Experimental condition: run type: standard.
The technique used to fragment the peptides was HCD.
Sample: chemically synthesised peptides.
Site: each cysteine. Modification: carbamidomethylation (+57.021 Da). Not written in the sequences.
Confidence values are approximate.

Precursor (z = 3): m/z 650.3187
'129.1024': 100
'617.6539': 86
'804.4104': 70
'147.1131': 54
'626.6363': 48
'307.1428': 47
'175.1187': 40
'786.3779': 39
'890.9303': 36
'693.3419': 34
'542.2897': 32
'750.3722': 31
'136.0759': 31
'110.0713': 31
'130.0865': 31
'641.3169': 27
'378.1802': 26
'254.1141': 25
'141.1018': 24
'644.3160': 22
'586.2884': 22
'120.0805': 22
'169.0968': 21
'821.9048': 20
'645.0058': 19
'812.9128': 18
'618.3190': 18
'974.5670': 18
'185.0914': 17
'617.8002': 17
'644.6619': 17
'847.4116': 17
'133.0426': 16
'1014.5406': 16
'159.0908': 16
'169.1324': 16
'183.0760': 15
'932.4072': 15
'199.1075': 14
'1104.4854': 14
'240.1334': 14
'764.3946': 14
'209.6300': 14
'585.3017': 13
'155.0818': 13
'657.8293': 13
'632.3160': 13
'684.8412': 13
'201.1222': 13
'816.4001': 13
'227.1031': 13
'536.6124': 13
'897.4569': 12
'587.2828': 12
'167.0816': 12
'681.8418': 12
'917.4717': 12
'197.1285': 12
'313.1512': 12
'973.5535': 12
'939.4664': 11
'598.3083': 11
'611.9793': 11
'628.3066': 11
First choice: APSGHHQAGRCLLWACK
Conf.: 0.99
Formula: C83H129N29O22S2 | Theoretical neutral mass: 1947.9308 Da | Cleavages seen: 10 of 16 | Order not fixed by the main ion series: Q7-L13
Ion assignments:
* 110.0713 = H immonium
* 129.1024 = y1-18
* 130.0865 = y1-17
* 133.0426 = C(cam) immonium
* 141.1018 = a2
* 147.1131 = y1
* 159.0908 = W immonium
* 169.0968 = b2
* 307.1428 = y2
* 313.1512 = b4
* 378.1802 = y3
* 626.6363 = y16^3+
* 644.3160 = precursor-18^3+
* 681.8418 = y11^2+
* 684.8412 = b13-17^2+
* 693.3419 = b13^2+
* 750.3722 = y12^2+
* 821.9048 = b15^2+
* 847.4116 = y14^2+
* 890.9303 = y15^2+